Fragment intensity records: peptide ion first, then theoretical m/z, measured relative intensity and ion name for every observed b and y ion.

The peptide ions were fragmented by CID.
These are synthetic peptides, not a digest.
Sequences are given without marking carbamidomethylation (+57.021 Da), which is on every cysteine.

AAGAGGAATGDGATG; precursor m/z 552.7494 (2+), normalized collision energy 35
177.09	19	y(2)
200.10	3	b(3)
248.12	1	y(3)
271.14	4	b(4)
305.15	2	y(4)
328.16	4	b(5)
385.18	6	b(6)
420.17	5	y(5)
456.22	21	b(7)
477.19	32	y(6)
527.26	39	b(8)
578.24	27	y(7)
628.30	32	b(9)
649.28	17	y(8)
685.33	6	b(10)
720.32	3	y(9)
777.34	3	y(10)
800.35	13	b(11)
834.36	10	y(11)
857.37	5	b(12)
905.40	1	y(12)
928.41	100	b(13)
962.42	1	y(13)

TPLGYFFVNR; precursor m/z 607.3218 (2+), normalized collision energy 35
175.12	1	y(1)
199.11	6	b(2)
289.16	8	y(2)
312.19	19	b(3)
369.21	9	b(4)
388.23	14	y(3)
423.22	4	y(6)++
451.73	1	y(7)++
508.27	17	y(8)++
532.28	17	b(5)
535.30	41	y(4)
556.80	74	y(9)++
679.34	7	b(6)
682.37	76	y(5)
826.41	4	b(7)
845.43	40	y(6)
902.45	100	y(7)
925.48	5	b(8)
1015.54	36	y(8)
1039.52	2	b(9)
1112.59	1	y(9)

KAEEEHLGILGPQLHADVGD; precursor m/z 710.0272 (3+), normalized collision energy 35
200.14	1	b(2)
290.13	5	y(3)
294.14	1	b(5)++
307.13	1	y(6)++
329.18	1	b(3)
362.67	8	b(6)++
363.67	1	y(7)++
405.16	5	y(4)
419.21	12	b(7)++
447.72	51	b(8)++
458.22	4	b(4)
476.20	19	y(5)
476.23	19	y(9)++
504.26	97	b(9)++
504.74	97	y(10)++
560.80	69	b(10)++
561.28	78	y(11)++
587.27	3	b(5)
589.31	51	b(11)++
613.26	45	y(6)
617.82	2	y(12)++
637.84	32	b(12)++
701.87	7	b(13)++
702.88	2	y(14)++
724.33	21	b(6)
726.34	7	y(7)
758.41	17	b(14)++
771.41	3	y(15)++
826.94	23	b(15)++
835.93	7	y(16)++
837.41	10	b(7)
854.40	3	y(8)
862.46	15	b(16)++
894.43	9	b(8)
900.45	4	y(17)++
919.97	56	b(17)++
951.45	57	y(9)
964.97	9	y(18)++
969.51	34	b(18)++
998.02	18	b(19)++
1000.49	43	y(19)++
1007.52	20	b(9)
1008.47	100	y(10)
1120.60	10	b(10)
1121.56	34	y(11)
1177.62	10	b(11)
1234.64	2	y(12)
1274.67	1	b(12)
1291.66	7	y(13)
1402.73	1	b(13)
1404.75	1	y(14)
1515.82	1	b(14)

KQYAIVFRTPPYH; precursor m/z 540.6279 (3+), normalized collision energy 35
156.08	8	y(1)
246.13	1	b(4)++
257.13	2	y(4)++
257.16	2	b(2)
307.65	1	y(5)++
319.14	2	y(2)
352.21	1	b(6)++
416.19	2	y(3)
420.22	1	b(3)
459.24	5	y(7)++
491.26	2	b(4)
508.77	10	y(8)++
513.25	12	y(4)
554.32	3	b(9)++
565.31	5	y(9)++
600.83	11	y(10)++
602.85	4	b(10)++
604.35	3	b(5)
614.29	6	y(5)
651.37	3	b(11)++
682.36	60	y(11)++
703.41	1	b(6)
732.90	75	b(12)++
746.39	100	y(12)++
770.39	3	y(6)
850.48	1	b(7)
917.46	6	y(7)
1006.58	1	b(8)
1016.53	4	y(8)
1107.63	1	b(9)
1129.62	2	y(9)
1200.65	1	y(10)
1204.68	1	b(10)
1301.74	1	b(11)
1363.72	1	y(11)

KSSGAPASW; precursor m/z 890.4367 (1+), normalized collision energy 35
292.13	12	y(2)
303.17	5	b(3)
360.19	1	b(4)
363.17	1	y(3)
431.22	51	b(5)
460.22	100	y(4)
528.28	4	b(6)
531.26	11	y(5)
588.28	4	y(6)
599.31	34	b(7)
675.31	11	y(7)
686.35	60	b(8)
762.34	22	y(8)

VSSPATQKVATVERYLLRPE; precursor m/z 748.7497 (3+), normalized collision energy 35
245.11	3	y(2)
274.14	1	b(3)
314.19	1	y(5)++
371.19	1	b(4)
400.22	1	b(8)++
401.21	1	y(3)
442.23	1	b(5)
449.75	1	b(9)++
473.78	7	y(7)++
485.27	1	b(10)++
514.30	2	y(4)
535.80	1	b(11)++
538.30	2	y(8)++
543.28	1	b(6)
585.33	2	b(12)++
587.83	3	y(9)++
627.38	3	y(5)
638.36	8	y(10)++
649.85	2	b(13)++
671.34	2	b(7)
673.88	11	y(11)++
723.41	22	y(12)++
727.90	6	b(14)++
787.46	23	y(13)++
790.45	3	y(6)
799.43	1	b(8)
809.43	2	b(15)++
851.49	24	y(14)++
865.98	4	b(16)++
898.50	8	b(9)
902.01	27	y(15)++
922.52	3	b(17)++
937.53	12	y(16)++
946.55	2	y(7)
969.54	2	b(10)
986.05	100	y(17)++
1000.57	6	b(18)++
1029.57	35	y(18)++
1070.58	1	b(11)
1073.09	20	y(19)++
1169.65	1	b(12)
1174.66	1	y(9)
1275.71	1	y(10)
1298.70	1	b(13)
1346.74	1	y(11)
1617.86	1	b(15)

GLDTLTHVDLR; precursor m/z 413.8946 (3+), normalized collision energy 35
171.11	18	b(2)
175.12	1	y(1)
202.12	1	y(3)++
251.65	1	y(4)++
286.14	4	b(3)
288.20	9	y(2)
320.18	1	y(5)++
369.69	1	b(7)++
370.71	10	y(6)++
387.19	2	b(4)
403.23	1	y(3)
419.23	1	b(8)++
427.25	4	y(7)++
476.74	1	b(9)++
477.77	16	y(8)++
500.27	2	b(5)
502.30	1	y(4)
533.28	1	b(10)++
535.29	100	y(9)++
591.83	1	y(10)++
601.32	1	b(6)
639.36	1	y(5)
738.38	1	b(7)
740.40	1	y(6)
853.49	1	y(7)

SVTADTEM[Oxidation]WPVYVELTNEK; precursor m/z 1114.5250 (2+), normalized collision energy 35
359.19	1	b(4)
390.20	2	y(3)
474.22	2	b(5)
491.25	7	y(4)
575.27	3	b(6)
596.32	1	y(10)++
604.33	11	y(5)
689.36	1	y(11)++
704.31	4	b(7)
733.37	40	y(6)
827.40	1	y(13)++
832.44	26	y(7)
851.35	13	b(8)
877.92	19	y(14)++
935.43	1	y(15)++
970.95	7	y(16)++
995.50	34	y(8)
1037.42	24	b(9)
1071.01	1	y(18)++
1094.57	3	y(9)
1134.48	1	b(10)
1191.63	100	y(10)
1233.55	12	b(11)
1377.70	38	y(11)
1396.61	10	b(12)
1495.68	16	b(13)
1524.74	20	y(12)
1624.72	6	b(14)
1653.78	10	y(13)
1737.80	7	b(15)
1754.83	9	y(14)
1838.85	2	b(16)
1869.86	3	y(15)
1940.89	1	y(16)
1952.89	1	b(17)

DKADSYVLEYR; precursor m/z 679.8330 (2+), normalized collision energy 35
244.13	10	b(2)
315.17	12	b(3)
338.18	53	y(2)
340.19	1	y(5)++
390.18	1	b(7)++
430.19	26	b(4)
465.24	1	y(7)++
467.22	17	y(3)
517.23	6	b(5)
522.75	1	y(8)++
558.27	2	y(9)++
580.31	40	y(4)
592.78	1	b(10)++
622.32	66	y(10)++
679.38	1	y(5)
779.36	14	b(7)
842.44	32	y(6)
892.44	15	b(8)
929.47	54	y(7)
1021.48	31	b(9)
1044.50	71	y(8)
1115.54	100	y(9)
1184.55	5	b(10)

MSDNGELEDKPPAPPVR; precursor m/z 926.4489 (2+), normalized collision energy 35
274.19	1	y(2)
334.11	1	b(3)
431.27	1	y(8)++
448.15	1	b(4)
468.29	22	y(4)
505.17	3	b(5)
539.33	1	y(5)
553.30	2	y(10)++
608.76	1	b(11)++
634.21	2	b(6)
636.38	9	y(6)
702.88	1	y(13)++
733.44	100	y(7)
747.30	3	b(7)
759.90	34	y(14)++
789.86	3	b(15)++
817.41	9	y(15)++
861.53	39	y(8)
876.34	6	b(8)
976.56	9	y(9)
991.37	20	b(9)
1105.60	11	y(10)
1119.46	21	b(10)
1216.52	3	b(11)
1218.68	15	y(11)
1347.73	4	y(12)
1384.60	17	b(13)
1404.75	1	y(13)
1677.78	1	b(16)

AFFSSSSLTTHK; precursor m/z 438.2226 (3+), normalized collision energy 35
142.59	1	y(2)++
147.11	1	y(1)
193.11	1	y(3)++
219.11	81	b(2)
243.64	1	y(4)++
284.17	1	y(2)
300.18	7	y(5)++
343.70	1	y(6)++
366.18	14	b(3)
385.22	2	y(3)
387.21	4	y(7)++
430.73	12	y(8)++
453.21	3	b(4)
474.24	100	y(9)++
486.27	5	y(4)
583.78	1	b(11)++
599.35	3	y(5)
627.28	1	b(6)
686.38	1	y(6)
714.31	2	b(7)
773.42	2	y(7)
827.39	1	b(8)
860.45	2	y(8)
947.48	1	y(9)
1029.49	1	b(10)

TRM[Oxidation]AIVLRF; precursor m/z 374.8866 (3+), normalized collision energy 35
166.09	6	y(1)
203.10	1	b(3)++
218.14	3	y(3)++
238.62	5	b(4)++
258.16	1	b(2)
267.67	24	y(4)++
295.16	59	b(5)++
322.19	5	y(2)
324.22	2	y(5)++
344.69	37	b(6)++
359.73	2	y(6)++
401.24	4	b(7)++
405.19	2	b(3)
433.25	1	y(7)++
435.27	42	y(3)
476.23	21	b(4)
479.29	4	b(8)++
511.30	1	y(8)++
534.34	100	y(4)
589.31	15	b(5)
647.42	1	y(5)
688.38	2	b(6)
718.46	1	y(6)

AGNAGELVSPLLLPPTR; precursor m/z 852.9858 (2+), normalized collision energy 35
243.11	1	b(3)
276.17	1	y(2)
314.15	2	b(4)
371.17	1	b(5)
373.22	1	y(3)
470.27	100	y(4)
497.31	1	y(9)++
500.21	1	b(6)
583.36	17	y(5)
603.38	1	y(11)++
613.29	3	b(7)
696.42	10	y(13)++
696.44	10	y(6)
712.36	10	b(8)
731.94	1	y(14)++
788.96	1	y(15)++
799.39	11	b(9)
809.52	1	y(7)
817.47	1	y(16)++
896.45	1	b(10)
906.58	34	y(8)
993.61	61	y(9)
1009.53	2	b(11)
1092.68	23	y(10)
1122.62	12	b(12)
1205.76	10	y(11)
1235.70	82	b(13)
1332.75	1	b(14)
1334.80	2	y(12)
1391.83	4	y(13)
1429.80	1	b(15)
1462.86	1	y(14)
1530.85	1	b(16)

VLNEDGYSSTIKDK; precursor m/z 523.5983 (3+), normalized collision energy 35
147.11	1	y(1)
213.16	5	b(2)
252.16	1	y(4)++
262.14	1	y(2)
302.69	1	y(5)++
327.20	1	b(3)
346.20	1	y(6)++
389.72	1	y(7)++
390.23	1	y(3)
456.25	1	b(4)
471.25	1	y(8)++
499.76	2	y(9)++
503.32	1	y(4)
557.27	2	y(10)++
571.27	1	b(5)
604.37	1	y(5)
621.80	6	y(11)++
628.29	1	b(6)
654.33	1	b(12)++
678.82	100	y(12)++
691.40	1	y(6)
711.84	1	b(13)++
735.36	12	y(13)++
778.43	1	y(7)
791.36	1	b(7)
878.39	1	b(8)
941.49	1	y(8)
965.42	1	b(9)
998.52	1	y(9)
1066.47	1	b(10)
1113.54	1	y(10)
1179.55	1	b(11)
1307.65	1	b(12)